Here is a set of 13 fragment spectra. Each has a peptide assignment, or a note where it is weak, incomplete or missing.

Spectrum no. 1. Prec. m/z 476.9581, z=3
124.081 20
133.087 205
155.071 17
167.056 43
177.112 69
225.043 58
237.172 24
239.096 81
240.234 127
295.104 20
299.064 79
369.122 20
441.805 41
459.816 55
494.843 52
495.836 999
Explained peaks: none
Top candidate: none found

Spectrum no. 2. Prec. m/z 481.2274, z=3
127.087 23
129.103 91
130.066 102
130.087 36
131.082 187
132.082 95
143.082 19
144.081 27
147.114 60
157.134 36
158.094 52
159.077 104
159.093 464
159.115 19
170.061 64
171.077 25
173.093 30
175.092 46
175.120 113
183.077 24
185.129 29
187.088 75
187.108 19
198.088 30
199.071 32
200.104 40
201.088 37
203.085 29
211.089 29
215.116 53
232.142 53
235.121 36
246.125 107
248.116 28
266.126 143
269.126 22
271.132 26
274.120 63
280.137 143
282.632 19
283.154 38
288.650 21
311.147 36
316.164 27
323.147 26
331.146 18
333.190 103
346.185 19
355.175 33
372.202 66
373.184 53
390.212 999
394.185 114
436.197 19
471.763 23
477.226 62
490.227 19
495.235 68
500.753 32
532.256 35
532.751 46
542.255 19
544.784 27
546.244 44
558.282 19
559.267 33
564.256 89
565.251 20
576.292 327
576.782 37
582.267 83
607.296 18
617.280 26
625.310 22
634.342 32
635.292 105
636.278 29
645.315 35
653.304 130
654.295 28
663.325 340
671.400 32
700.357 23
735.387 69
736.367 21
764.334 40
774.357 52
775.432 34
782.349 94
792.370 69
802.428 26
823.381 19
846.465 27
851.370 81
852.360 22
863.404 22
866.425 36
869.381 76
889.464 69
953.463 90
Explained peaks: none
Top candidate: no reliable match

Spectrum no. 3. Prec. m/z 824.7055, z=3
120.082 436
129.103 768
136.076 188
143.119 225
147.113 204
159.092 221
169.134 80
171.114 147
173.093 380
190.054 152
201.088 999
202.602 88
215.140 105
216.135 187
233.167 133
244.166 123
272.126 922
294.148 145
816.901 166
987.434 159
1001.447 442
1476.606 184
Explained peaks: none
Top candidate: unidentified

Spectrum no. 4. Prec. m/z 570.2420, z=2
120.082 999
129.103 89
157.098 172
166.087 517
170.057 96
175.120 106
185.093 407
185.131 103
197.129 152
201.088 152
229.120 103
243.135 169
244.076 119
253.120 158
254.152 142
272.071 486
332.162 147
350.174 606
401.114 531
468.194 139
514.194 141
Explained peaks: none
Top candidate: no confident match

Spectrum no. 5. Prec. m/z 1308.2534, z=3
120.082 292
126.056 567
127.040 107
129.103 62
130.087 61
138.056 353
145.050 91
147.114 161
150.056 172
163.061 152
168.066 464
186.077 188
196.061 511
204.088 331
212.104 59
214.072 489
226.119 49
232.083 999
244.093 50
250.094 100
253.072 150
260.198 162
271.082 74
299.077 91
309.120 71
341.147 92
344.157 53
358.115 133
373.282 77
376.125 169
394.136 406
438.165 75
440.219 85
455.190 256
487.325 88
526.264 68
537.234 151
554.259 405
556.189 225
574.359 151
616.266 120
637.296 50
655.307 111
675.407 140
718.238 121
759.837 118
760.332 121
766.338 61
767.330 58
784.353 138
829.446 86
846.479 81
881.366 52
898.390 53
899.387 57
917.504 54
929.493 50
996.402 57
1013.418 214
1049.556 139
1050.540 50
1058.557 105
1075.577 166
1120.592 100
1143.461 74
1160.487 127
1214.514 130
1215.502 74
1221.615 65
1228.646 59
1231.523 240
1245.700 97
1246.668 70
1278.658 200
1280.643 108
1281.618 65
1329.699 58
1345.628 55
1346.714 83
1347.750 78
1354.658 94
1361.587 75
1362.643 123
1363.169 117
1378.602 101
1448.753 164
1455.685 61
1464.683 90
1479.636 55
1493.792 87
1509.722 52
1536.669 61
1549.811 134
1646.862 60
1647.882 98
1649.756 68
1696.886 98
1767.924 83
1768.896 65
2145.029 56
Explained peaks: none
Top candidate: unassigned

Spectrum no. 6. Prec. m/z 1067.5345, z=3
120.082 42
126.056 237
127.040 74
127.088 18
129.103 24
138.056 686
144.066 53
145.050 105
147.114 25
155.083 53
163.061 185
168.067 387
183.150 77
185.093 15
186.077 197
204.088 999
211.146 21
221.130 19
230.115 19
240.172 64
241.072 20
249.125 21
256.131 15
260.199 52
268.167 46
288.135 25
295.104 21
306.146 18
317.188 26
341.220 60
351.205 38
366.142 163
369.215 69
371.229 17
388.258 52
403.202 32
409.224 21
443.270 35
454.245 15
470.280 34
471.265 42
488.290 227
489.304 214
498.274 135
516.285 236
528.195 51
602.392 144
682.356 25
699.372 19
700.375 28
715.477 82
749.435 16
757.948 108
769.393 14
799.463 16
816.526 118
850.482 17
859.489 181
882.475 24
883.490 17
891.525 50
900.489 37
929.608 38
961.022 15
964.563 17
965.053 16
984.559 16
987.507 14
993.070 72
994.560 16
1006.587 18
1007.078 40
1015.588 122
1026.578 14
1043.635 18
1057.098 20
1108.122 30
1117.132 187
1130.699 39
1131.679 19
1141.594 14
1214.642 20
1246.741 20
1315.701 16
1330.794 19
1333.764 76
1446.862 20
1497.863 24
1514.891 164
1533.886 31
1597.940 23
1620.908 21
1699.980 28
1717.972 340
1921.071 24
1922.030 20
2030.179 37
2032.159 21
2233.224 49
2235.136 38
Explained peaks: none
Top candidate: none found

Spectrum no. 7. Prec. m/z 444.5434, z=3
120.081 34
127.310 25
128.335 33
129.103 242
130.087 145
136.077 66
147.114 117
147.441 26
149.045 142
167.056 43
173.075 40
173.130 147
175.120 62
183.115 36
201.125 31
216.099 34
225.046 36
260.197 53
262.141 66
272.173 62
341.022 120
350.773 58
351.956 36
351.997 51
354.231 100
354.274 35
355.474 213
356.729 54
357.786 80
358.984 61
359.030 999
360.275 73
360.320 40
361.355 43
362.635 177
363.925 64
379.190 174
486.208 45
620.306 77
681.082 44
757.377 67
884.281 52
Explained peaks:
| m/z | ion |
|---|---|
| 147.114 | y1 +K |
| 260.197 | y2 +L |
| 620.306 | y5 +EAC[+57.0215] |
| 757.377 | y6 +H |
| 379.190 | y6++ |
| 129.103 | y1-H2O |
| 130.087 | y1-NH3 |
Top candidate: LNTDMHEAC[+57.0215]LK (0.80)

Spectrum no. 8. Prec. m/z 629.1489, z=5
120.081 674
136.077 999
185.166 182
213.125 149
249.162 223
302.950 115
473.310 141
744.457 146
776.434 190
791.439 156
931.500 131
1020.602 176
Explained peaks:
| m/z | ion |
|---|---|
| 473.310 | y4 |
| 744.457 | y7 +LGT |
| 1020.602 | y9 +YL |
| 249.162 | a2 |
| 120.081 | immonium F |
| 136.077 | immonium Y |
Top candidate: YLAGETFTLTDLHHIPAIQYLLGTPTKK (0.60)

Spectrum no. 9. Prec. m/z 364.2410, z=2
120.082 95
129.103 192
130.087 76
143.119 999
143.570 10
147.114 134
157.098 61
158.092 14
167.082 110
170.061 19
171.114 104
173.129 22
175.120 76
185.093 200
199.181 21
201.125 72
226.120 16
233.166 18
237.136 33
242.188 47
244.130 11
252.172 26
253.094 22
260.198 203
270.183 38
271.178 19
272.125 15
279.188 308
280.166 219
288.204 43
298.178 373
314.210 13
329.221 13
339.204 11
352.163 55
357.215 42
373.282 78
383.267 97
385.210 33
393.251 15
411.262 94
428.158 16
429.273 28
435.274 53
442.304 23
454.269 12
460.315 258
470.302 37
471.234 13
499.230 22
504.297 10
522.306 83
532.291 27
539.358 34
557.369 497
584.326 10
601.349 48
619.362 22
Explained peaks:
| m/z | ion |
|---|---|
| 147.114 | y1 +K |
| 260.198 | y2 +L |
| 373.282 | y3 +I |
| 460.315 | y4 +S |
| 557.369 | y5 +P |
| 279.188 | y5++ |
| 171.114 | b2 +GI |
| 129.103 | y1-H2O |
| 130.087 | y1-NH3 |
| 242.188 | y2-H2O |
| 442.304 | y4-H2O |
| 539.358 | y5-H2O |
| 270.183 | y5-H2O++ |
| 143.119 | a2 |
| 157.098 | PS-CO internal |
| 167.082 | PS-H2O internal |
| 173.129 | SI-CO internal |
| 185.093 | PS internal |
| 201.125 | SI internal |
| 280.166 | IPS-H2O internal |
| 298.178 | IPS internal |
| 314.210 | SIL internal |
| 411.262 | IPSI internal |
Top candidate: GIPSILK (0.90)

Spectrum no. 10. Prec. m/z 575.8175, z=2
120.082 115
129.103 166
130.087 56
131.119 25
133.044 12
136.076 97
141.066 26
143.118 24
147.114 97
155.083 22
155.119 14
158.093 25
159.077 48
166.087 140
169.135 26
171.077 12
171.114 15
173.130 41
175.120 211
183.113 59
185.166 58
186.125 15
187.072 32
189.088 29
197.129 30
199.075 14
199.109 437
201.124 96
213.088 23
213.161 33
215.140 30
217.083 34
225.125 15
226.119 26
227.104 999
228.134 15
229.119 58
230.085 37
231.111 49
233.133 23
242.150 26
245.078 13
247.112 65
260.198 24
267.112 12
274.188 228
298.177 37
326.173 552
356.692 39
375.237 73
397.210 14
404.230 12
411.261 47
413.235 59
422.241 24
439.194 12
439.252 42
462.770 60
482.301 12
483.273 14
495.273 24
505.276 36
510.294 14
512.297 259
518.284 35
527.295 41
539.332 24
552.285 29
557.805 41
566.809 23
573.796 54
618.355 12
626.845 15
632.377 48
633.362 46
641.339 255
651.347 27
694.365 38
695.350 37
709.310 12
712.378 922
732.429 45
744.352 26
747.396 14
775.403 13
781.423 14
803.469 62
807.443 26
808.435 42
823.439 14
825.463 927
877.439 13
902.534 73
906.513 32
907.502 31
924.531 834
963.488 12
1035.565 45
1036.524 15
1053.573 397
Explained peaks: none
Top candidate: no reliable match

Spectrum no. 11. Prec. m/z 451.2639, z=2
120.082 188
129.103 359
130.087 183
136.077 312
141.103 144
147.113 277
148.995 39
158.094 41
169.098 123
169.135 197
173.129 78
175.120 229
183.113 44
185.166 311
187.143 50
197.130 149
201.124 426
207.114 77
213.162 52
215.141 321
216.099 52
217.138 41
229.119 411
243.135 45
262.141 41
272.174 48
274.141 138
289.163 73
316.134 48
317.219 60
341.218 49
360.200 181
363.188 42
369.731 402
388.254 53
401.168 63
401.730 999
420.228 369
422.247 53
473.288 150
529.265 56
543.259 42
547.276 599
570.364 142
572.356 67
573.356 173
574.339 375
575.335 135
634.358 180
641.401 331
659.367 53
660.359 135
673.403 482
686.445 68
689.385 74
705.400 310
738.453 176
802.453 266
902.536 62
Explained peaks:
| m/z | ion |
|---|---|
| 175.120 | y1 +R |
| 289.163 | y3 +GG |
| 360.200 | y4 +A |
| 473.288 | y5 +I |
| 574.339 | y6 +T |
| 673.403 | y7 +V |
| 802.453 | y8 +E |
| 401.730 | y8++ |
| 229.119 | b2 +VE |
| 158.094 | y1-NH3 |
| 201.124 | a2 |
Top candidate: VEVTIAGGR (0.90)

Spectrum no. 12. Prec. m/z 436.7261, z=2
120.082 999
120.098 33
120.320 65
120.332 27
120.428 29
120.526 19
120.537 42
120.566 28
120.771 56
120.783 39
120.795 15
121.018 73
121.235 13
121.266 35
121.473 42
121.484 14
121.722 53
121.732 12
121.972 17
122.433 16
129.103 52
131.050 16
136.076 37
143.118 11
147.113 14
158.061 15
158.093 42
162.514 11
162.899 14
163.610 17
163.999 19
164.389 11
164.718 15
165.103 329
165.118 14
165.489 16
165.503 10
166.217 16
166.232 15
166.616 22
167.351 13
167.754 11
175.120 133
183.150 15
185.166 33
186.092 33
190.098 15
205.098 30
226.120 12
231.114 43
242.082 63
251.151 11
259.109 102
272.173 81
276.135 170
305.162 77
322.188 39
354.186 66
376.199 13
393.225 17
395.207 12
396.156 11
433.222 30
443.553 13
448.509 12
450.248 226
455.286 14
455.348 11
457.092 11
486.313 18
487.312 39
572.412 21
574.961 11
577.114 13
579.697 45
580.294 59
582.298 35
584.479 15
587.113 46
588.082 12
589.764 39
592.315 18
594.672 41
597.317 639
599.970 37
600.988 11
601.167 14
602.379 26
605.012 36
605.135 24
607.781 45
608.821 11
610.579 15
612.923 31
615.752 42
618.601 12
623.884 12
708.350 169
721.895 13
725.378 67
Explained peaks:
| m/z | ion |
|---|---|
| 175.120 | y1 +R |
| 322.188 | y2 +F |
| 393.225 | y3 +A |
| 450.248 | y4 +G |
| 597.317 | y5 +F |
| 725.378 | y6 +Q |
| 276.135 | b2 +FQ |
| 158.093 | y1-NH3 |
| 305.162 | y2-NH3 |
| 376.199 | y3-NH3 |
| 433.222 | y4-NH3 |
| 580.294 | y5-NH3 |
| 708.350 | y6-NH3 |
| 259.109 | b2-NH3 |
| 395.207 | a3 |
| 205.098 | FG internal |
| 120.082 | immonium F |
Top candidate: FQFGAFR (0.98)

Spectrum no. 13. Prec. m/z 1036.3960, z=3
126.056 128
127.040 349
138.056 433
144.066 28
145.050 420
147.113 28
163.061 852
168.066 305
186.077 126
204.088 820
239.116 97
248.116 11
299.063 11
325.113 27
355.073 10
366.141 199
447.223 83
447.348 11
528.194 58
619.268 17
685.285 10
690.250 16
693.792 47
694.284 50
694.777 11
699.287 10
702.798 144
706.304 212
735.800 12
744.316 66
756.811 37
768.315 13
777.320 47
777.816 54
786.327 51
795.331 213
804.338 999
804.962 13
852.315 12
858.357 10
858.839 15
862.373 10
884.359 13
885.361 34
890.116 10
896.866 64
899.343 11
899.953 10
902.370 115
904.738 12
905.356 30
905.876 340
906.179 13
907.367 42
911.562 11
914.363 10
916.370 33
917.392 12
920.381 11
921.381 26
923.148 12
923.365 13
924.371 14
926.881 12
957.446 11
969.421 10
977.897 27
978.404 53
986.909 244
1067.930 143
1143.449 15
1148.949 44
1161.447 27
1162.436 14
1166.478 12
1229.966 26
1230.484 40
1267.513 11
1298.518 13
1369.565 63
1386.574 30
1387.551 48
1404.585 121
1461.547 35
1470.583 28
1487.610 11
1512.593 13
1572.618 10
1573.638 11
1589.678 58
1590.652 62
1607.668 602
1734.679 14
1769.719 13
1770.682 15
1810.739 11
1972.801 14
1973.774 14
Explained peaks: none
Top candidate: unidentified

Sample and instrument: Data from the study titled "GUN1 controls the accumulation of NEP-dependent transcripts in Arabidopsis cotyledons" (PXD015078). The sample material stems from Arabidopsis thaliana. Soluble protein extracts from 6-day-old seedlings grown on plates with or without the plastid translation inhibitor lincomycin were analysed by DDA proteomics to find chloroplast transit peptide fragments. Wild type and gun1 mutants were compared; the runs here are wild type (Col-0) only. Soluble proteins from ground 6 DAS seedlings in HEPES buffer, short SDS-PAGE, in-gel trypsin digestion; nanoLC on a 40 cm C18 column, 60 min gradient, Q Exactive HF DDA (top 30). Proteins were digested with trypsin.